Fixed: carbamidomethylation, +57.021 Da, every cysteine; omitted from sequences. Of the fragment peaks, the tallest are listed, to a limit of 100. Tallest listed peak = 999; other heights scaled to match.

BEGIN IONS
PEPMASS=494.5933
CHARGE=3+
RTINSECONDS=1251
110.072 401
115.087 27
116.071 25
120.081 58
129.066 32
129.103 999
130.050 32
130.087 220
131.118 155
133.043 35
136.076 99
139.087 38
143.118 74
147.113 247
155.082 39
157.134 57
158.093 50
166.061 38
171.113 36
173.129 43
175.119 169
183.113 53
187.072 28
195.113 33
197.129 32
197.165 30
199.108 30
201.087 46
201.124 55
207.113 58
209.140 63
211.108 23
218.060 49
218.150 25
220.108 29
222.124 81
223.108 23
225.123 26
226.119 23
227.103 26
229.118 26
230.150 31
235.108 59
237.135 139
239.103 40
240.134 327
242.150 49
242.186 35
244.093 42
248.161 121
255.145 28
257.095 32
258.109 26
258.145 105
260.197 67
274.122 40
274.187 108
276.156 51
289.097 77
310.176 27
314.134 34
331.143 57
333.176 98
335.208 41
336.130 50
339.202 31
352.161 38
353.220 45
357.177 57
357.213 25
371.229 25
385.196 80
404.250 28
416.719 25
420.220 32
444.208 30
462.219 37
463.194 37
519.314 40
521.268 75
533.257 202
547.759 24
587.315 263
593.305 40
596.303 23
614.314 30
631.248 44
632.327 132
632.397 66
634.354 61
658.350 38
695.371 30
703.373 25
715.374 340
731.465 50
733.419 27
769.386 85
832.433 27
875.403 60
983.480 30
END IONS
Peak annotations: y1 +K (147.113); y2 +E (276.156); y3 +G (333.176); y4 +E (462.219); y5 +A (533.257); y6 +V (632.327); y7 +H (769.386); y7++ (385.196); y9 +DV (983.480); b2 +EK (258.145); b3 +L (371.229); b5 +QD (614.314); y1-H2O (129.103); y1-NH3 (130.087); y4-H2O (444.208); y10-NH3++ (547.759); b2-H2O (240.134); b3-H2O (353.220); b5-H2O (596.303); b6-H2O (695.371); b7-H2O (832.433); b7-H2O++ (416.719); a2 (230.150); int(AEG) (258.109); int(DVH) (352.161); int(LQD) (357.177); imm. H (110.072)
Possible sequences:
#1 EKLQDVHVAEGEK: 0.99
Modified residues: none
Formula: C63H104N18O23
Precursor mass error: +4.0 ppm
Share of listed intensity explained: 46%
Cleavages seen: 11 of 12
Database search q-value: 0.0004
Taxon: Mus musculus
Measured neutral mass: 1480.758 Da
Likely co-fragmented peptide: EKVLATVTK (2+), giving y2 (248.161); b3 (357.213); y5 (519.314); y6 (632.397); y7 (731.465)

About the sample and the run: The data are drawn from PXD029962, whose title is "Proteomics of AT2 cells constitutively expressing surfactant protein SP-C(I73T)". Origin (species): Mus musculus. The sample: strain: C57BL/6J; material: isolated lung alveolar type 2 cells; genotype: wild type (WT/CreERT). enzyme=trypsin. How were the spectra acquired? On Q Exactive HF, using HCD.